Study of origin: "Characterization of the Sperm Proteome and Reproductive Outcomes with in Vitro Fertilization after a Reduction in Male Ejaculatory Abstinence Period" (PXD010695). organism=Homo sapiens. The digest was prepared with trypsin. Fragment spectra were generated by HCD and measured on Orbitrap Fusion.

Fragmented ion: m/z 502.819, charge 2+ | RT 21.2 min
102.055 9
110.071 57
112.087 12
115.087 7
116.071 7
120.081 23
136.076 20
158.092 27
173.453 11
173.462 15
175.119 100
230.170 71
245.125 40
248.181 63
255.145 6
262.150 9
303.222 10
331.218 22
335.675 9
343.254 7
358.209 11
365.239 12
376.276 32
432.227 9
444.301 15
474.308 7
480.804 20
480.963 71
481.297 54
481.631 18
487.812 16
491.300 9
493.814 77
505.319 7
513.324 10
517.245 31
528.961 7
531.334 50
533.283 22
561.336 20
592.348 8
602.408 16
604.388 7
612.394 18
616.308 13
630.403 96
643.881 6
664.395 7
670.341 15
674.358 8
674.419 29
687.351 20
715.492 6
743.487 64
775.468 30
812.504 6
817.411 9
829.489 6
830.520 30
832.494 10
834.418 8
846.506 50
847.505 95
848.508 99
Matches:
1) (+229.16)-TLSVLSR (confident)
PTMs: a TMT 6/10/11-plex tag on the N-terminus | Monoisotopic mass: 1003.6229 Da | Matched intensity: 44% | Cleavages seen: 6 of 6 | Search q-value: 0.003 | Neutral mass: 1003.623 Da | Residues whose order the peaks leave open: none
Ion assignments: y1 175.119; y2 262.150; y4 474.308; y5 561.336; y6 674.419; b1 331.218; b2 444.301; b3 531.334; b4 630.403; b5 743.487; b6 830.520; y1-NH3 158.092; y2-NH3 245.125; y3-NH3 358.209; b3-H2O 513.324; b4-H2O 612.394; b6-H2O 812.504; a1 303.222; a4 602.408; a5 715.492; parent-H2O 2+ 493.814; Imm-R-NH3 112.087; cleaved tag 230.170